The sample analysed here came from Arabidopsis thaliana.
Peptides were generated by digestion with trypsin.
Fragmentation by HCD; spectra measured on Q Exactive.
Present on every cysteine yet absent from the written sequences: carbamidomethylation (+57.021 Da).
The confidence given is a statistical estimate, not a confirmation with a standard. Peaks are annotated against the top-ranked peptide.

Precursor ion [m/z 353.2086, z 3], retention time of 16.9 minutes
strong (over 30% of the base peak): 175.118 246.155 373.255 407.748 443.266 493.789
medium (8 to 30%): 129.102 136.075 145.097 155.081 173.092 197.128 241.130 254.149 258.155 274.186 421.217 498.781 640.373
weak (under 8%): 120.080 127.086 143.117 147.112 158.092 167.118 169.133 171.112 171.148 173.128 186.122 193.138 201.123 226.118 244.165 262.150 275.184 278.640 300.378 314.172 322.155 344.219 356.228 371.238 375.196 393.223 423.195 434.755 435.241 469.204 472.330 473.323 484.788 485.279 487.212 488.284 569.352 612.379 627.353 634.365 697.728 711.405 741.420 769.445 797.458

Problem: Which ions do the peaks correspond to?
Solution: 143.12 (internal-GL-CO), 145.10 (a2), 155.08 (b2-H2O), 158.09 (y1-NH3), 171.11 (internal-GL), 173.09 (b2), 175.12 (y1), 226.12 (b3-H2O), 246.16 (y2), 314.17 (internal-LEA), 375.20 (y3), 407.75 (y7++), 434.76 (y8-NH3++), 443.27 (y8++), 484.79 (y9-H2O++), 485.28 (y9-NH3++), 488.28 (y4), 493.79 (y9++), 627.35 (y5-NH3), 797.46 (y7-NH3)

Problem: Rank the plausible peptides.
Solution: ATAGLRLEAR (0.99)

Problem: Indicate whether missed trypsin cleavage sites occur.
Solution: Number missed: 1, directly after R6.